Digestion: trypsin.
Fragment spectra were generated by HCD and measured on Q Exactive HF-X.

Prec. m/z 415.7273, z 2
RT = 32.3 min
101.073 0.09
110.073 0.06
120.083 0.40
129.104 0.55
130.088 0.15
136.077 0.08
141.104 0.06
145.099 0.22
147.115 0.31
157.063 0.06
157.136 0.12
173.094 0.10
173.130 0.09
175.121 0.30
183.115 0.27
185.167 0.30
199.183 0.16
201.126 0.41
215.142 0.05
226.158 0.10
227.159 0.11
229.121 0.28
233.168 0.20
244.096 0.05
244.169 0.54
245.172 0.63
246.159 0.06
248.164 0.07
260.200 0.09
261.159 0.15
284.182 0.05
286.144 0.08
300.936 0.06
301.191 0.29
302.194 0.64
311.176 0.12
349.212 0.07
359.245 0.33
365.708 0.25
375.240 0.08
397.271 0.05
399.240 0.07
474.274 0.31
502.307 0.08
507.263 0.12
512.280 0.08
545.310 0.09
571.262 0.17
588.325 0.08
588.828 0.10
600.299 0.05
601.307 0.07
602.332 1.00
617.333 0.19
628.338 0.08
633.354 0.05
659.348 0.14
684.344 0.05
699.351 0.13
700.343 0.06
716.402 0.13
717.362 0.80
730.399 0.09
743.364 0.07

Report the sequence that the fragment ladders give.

The precursor at m/z 415.7273 with charge 2+ has a neutral mass of 829.440 Da.

Take water plus a proton (19.018) as the start and read the y series from the C-terminus:
y1 175.121: +156.103 = R
y2 246.159: +71.038 = A
y3 359.245: +113.086 = L/I
y4 474.274: +115.029 = D
y5 545.310: +71.036 = A
y6 602.332: +57.022 = G
y7 717.362: +115.030 = perhaps D
MH+ minus the last y ion: 113.09 = L/I

For the b series, read from the N-terminus and start from a proton (1.007):
b2 229.121: +228.114 = possibly D + L/I, or E + V (order not shown)
b3 286.144: +57.023 = G

So far the sequence reads L<115.030>GADLAR, with masses in place of the unread parts. L = Leu or Ile.

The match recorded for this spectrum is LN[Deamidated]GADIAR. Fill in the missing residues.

- N[Deamidated]: calculated 115.027, observed 115.030
The peptide's calculated mass is 829.429 Da.

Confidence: 95%
Peak annotations:
y1 175.121
a2 201.126
b2 229.121
internal-N[Deamidated]GA 244.096
y2 246.159
b3 286.144
y3 359.245
y4 474.274
y5 545.310
y6 602.332
y7-H2O 699.351
y7 717.362